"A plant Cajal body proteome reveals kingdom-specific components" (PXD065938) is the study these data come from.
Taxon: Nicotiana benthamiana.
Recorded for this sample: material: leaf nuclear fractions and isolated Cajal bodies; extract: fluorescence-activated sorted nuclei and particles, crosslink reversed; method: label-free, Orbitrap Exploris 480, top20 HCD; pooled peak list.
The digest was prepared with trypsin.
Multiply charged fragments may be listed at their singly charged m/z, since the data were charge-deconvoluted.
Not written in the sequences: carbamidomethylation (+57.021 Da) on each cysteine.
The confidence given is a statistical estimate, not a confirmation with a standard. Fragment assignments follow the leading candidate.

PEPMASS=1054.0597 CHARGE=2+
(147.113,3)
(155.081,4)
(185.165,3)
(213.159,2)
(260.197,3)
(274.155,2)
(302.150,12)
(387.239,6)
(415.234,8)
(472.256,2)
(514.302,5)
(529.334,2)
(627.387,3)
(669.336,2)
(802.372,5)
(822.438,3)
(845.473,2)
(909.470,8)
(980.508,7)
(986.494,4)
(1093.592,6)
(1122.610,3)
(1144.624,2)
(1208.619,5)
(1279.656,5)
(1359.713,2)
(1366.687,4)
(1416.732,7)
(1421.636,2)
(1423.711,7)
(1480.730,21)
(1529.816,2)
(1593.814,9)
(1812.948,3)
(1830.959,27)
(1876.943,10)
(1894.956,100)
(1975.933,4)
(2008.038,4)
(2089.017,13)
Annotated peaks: 147.113 -> y1 | 155.081 -> int. PG | 185.165 -> a2 | 213.159 -> b2 | 260.197 -> y2 | 302.150 -> int. PGF | 415.234 -> int. LPGF | 472.256 -> int. PGFLG | 514.302 -> b5 | 627.387 -> b6 | 822.438 -> y7 | 845.473 -> y8-CH4SO | 909.470 -> y8 | 980.508 -> y9 | 1093.592 -> y10 | 1144.624 -> y11-CH4SO | 1208.619 -> y11 | 1279.656 -> y12 | 1359.713 -> y14-CH4SO | 1366.687 -> y13 | 1416.732 -> y15-CH4SO | 1423.711 -> y14 | 1480.730 -> y15 | 1529.816 -> y16-CH4SO | 1593.814 -> y16 | 1830.959 -> y19-CH4SO | 1876.943 -> y19-H2O | 1894.956 -> y19 | 2008.038 -> y20
Top hit: VLPGFLGGSADLASSNM(+15.99)TLLK 99%
PTMs: oxidation on M17
Calculated mass: 2106.1031 Da
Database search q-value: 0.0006